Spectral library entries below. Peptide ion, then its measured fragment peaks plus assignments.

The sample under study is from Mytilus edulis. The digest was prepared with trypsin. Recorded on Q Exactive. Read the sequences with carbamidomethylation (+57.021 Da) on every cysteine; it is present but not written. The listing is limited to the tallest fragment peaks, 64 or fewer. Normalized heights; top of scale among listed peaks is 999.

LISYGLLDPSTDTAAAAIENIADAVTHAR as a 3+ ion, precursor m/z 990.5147
-----
204.087 ... 117
227.174 ... 178 = b2
249.157 ... 139
296.195 ... 146 = b3-H2O
302.890 ... 119
308.123 ... 348 = int(SYG)
316.150 ... 140
345.835 ... 130
383.156 ... 152
393.213 ... 180
401.163 ... 262 = int(DPST)
421.208 ... 290 = int(ISYG)
425.234 ... 169
473.734 ... 147
484.199 ... 177
484.262 ... 598 = y4
516.282 ... 192 = b5-H2O
534.290 ... 734 = b5
556.260 ... 164
563.634 ... 196
575.281 ... 183
607.240 ... 179
619.377 ... 212 = a6
634.855 ... 161
647.368 ... 165 = b6
654.365 ... 800 = y6
769.393 ... 709 = y7
786.371 ... 169
823.435 ... 199
835.407 ... 178
840.422 ... 787 = y8
887.467 ... 202
888.456 ... 223
926.443 ... 184
953.511 ... 301 = y9
1002.471 ... 497
1039.515 ... 255 = y21-NH3²⁺
1048.005 ... 244
1048.517 ... 999
1067.552 ... 336 = y10
1102.557 ... 239
1158.571 ... 630
1196.593 ... 919 = y11
1287.623 ... 700
1309.670 ... 893 = y12
1370.738 ... 217
1380.717 ... 698 = y13
1381.722 ... 933 = y13 isotope
1434.684 ... 331
1451.753 ... 648 = y14
1452.755 ... 763 = y14 isotope
1522.799 ... 267 = y15
1523.779 ... 603
1593.830 ... 304 = y16
1594.810 ... 253
-----
P(correct): 0.99